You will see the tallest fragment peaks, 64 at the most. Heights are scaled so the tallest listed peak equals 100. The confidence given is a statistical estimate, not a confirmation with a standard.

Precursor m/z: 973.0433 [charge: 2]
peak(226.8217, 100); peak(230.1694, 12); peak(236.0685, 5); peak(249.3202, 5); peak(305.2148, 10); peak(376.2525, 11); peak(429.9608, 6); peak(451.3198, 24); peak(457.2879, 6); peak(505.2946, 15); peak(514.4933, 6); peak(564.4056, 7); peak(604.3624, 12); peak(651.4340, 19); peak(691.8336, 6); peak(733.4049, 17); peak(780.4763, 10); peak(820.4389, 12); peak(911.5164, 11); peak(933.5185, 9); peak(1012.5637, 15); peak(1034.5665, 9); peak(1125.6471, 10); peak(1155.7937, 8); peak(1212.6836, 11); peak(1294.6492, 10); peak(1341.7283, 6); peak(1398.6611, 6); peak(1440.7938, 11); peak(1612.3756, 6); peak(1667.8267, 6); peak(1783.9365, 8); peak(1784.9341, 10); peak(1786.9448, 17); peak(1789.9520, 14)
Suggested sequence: [TMTpro]-AEVESLTMESLK[TMTpro] [99%]
Modifications: a TMTpro tag on the N-terminus and a TMTpro tag on K12
Bond coverage: 11 of 11
Species: Bdellovibrio bacteriovorus
Neutral mass: 1944.072 Da
Stretches of unproven order: none
Peak labels:
y1: 451.3198
y3: 651.4340
b4: 733.4049
b2: 505.2946
y6: 1012.5637
b5: 820.4389
b3: 604.3624
y10: 1440.7938
y5: 911.5164
b1: 376.2525
y8: 1212.6836
y7: 1125.6471
y4: 780.4763
whole tag: 305.2148
b9: 1294.6492
b7: 1034.5665
b6: 933.5185
y2: 564.4056
y9: 1341.7283

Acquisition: The sample was sourced from Bdellovibrio bacteriovorus HD100. Sample conditions: strain: HD100 and K-12 MG1655; material: cell pellet; genotype: wild type; medium: Ca/HEPES buffer. The protein sample was treated with trypsin for digestion. The spectra were recorded on Orbitrap Fusion Lumos.